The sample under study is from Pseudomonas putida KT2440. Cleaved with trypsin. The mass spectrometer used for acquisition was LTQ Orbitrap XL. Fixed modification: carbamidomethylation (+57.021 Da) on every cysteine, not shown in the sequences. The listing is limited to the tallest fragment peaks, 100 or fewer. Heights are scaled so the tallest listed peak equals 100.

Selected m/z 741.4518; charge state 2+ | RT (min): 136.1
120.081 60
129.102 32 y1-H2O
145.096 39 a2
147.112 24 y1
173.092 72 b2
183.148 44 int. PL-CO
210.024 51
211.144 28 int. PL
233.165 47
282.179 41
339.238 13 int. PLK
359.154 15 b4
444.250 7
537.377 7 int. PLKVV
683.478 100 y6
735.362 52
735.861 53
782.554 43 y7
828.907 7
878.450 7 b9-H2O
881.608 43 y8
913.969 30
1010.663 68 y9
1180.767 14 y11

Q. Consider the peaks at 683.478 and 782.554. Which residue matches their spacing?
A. It works out to 99.076, which fits valine (V) (residue mass 99.068).

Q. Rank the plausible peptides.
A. TAEGLEVVPLKVVK [almost certain]

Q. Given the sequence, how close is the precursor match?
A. The theoretical value, m/z 741.4505, yields a relative error of +1.7 ppm.